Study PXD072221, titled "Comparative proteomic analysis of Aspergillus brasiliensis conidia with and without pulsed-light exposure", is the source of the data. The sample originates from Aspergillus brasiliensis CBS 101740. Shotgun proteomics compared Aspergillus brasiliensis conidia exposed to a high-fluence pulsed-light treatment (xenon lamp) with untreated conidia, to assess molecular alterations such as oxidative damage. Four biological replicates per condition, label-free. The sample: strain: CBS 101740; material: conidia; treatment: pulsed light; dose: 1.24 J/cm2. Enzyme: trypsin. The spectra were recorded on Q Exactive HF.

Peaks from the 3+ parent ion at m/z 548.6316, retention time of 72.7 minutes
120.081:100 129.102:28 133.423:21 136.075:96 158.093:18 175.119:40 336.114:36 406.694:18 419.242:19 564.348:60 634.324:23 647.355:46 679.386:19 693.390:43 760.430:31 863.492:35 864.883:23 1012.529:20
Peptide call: KVYDQFGLEYLLR
Posterior probability: 0.90
Molecular formula: C78H118N18O21 | Calculated mass: 1642.8719 Da | Precursor error: +0.7 ppm | Explained intensity: 61% | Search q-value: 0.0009 | Precursor neutral mass: 1642.873 Da
Identified fragments:
175.12 y1
564.35 y4
693.39 y5
863.49 y7
634.32 b5
158.09 y1-NH3
120.08 Imm-F
136.08 Imm-Y